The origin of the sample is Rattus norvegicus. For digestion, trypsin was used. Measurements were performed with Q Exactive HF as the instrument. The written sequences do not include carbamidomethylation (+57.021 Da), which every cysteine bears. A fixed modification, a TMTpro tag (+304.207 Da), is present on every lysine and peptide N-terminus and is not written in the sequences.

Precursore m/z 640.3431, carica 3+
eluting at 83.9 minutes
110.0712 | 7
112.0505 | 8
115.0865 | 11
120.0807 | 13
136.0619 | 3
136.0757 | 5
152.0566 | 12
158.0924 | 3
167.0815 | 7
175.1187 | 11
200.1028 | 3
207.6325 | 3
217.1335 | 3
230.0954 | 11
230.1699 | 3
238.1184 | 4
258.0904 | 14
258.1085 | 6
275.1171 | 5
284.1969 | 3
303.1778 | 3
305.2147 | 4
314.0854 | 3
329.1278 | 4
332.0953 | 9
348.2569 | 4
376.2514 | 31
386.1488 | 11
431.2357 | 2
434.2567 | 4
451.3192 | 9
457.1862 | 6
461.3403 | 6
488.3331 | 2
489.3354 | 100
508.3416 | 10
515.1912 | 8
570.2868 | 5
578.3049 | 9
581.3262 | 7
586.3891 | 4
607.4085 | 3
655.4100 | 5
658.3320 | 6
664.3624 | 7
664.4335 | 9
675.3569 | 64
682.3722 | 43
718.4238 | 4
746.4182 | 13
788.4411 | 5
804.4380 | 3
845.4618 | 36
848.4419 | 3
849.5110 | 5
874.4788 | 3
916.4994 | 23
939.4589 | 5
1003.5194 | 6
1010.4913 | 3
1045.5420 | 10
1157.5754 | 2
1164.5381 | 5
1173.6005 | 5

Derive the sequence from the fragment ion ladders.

The 3+ precursor ion, m/z 640.3431, has neutral mass 1918.007 Da.

In the y series, reading runs from the C-terminus and begins at water plus a proton (19.018):
y1 175.1187: +156.1009 = R
y2 303.1778: +128.0591 = Q
y3 431.2357: +128.0579 = Q
y4 578.3049: +147.0692 = F
y5 675.3569: +97.0520 = P
y6 788.4411: +113.0842 = L/I
y7 845.4618: +57.0207 = G
y8 916.4994: +71.0376 = A
y9 1045.5420: +129.0426 = E
y10 1173.6005: +128.0585 = Q
What is left from the last y ion to MH+: 745.41 = a gap (residues unknown)

b series, N-terminal end first, starting from the mass of a proton (1.007):
b1 376.2514: +375.2441 = A with the terminal +304.21
b2 489.3354: +113.0840 = L/I
b3 586.3891: +97.0537 = P
b4 746.4182: +160.0291 = C(+57.02)
b5 874.4788: +128.0606 = Q
b6 1003.5194: +129.0406 = E

The matched sequence, AIPCQEAGLPFQQR, has a theoretical mass of 1918.006 Da. The steps do not tell L from I, so the letters chosen there are not shown by the ladders.

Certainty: near certain, 99%
Annotated peaks:
F immonium	120.08
y1-NH3	158.09
y1	175.12
internal PC-CO	230.10
internal PC	258.09
internal QE	258.11
y2	303.18
whole tag	305.21
a1	348.26
b1	376.25
internal PCQ	386.15
y3	431.24
a2	461.34
b2	489.34
internal PCQE	515.19
y4	578.30
b3	586.39
y5-NH3	658.33
y5	675.36
a4	718.42
b4	746.42
y6	788.44
y7	845.46
b5	874.48
y8	916.50
b6	1003.52
y9	1045.54
y10	1173.60